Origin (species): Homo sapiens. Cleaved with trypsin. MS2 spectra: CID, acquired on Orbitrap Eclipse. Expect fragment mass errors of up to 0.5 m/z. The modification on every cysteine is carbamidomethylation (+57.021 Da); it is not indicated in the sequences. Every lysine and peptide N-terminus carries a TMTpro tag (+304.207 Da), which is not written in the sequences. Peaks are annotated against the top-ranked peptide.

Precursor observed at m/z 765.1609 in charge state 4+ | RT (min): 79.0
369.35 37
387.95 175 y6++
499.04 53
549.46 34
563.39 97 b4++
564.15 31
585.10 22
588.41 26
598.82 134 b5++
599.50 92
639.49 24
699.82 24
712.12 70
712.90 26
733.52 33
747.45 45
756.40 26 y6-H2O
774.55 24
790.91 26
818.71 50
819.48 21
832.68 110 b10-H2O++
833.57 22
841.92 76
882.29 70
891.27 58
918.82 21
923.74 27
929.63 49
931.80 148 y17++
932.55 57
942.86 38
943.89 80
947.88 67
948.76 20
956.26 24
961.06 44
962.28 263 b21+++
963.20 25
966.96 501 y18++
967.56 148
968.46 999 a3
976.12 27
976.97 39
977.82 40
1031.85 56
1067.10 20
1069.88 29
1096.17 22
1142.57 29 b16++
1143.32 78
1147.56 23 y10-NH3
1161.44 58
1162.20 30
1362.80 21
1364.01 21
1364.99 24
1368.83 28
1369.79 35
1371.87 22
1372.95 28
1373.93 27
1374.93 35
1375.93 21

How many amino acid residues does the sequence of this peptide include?
Its length is 22 residues.

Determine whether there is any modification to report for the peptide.
No modification to report.

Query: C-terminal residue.
Arginine (R)

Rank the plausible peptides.
#1 KMQEAPESATVIFAGDTNLRDR (99%)

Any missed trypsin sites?
Yes; the enzyme missed 2, after K1 and R20.

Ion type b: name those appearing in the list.
b4, b5, b16 and b21.

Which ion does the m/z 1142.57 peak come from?
Peak m/z 1142.57 -> b16++: the first 16 residues (KMQEAPESATVIFAGD), charge 2+.

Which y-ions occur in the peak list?
y6, y17 and y18.